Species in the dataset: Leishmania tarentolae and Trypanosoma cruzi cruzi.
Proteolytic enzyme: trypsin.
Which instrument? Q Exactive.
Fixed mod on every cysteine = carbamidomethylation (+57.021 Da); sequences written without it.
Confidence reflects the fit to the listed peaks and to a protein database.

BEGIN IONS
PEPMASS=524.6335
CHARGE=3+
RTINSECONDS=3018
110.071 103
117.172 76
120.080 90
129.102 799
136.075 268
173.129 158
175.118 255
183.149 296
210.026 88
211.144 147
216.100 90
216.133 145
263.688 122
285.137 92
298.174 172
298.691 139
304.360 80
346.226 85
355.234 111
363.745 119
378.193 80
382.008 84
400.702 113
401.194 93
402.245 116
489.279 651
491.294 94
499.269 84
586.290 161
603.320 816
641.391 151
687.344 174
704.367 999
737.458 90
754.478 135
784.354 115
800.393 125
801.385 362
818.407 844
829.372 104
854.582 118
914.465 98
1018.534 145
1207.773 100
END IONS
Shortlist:
* KSKPLSLNTNSNLR 99%
Precursor mass error: -0.3 ppm
Explained intensity: 66%
Bond coverage: 9 of 13
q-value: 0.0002
Peak identities: y(1) = 175.118, int(PL-CO) = 183.149, int(PL) = 211.144, b(2) = 216.133, int(PLS) = 298.174, y(7)-H2O²⁺ = 400.702, y(7)-NH3²⁺ = 401.194, y(3) = 402.245, y(4) = 489.279, y(5)-NH3 = 586.290, y(5) = 603.320, b(6) = 641.391, y(6)-NH3 = 687.344, y(6) = 704.367, b(7)-NH3 = 737.458, b(7) = 754.478, y(7)-H2O = 800.393, y(7)-NH3 = 801.385, y(7) = 818.407, y(8)-NH3 = 914.465, y(9) = 1018.534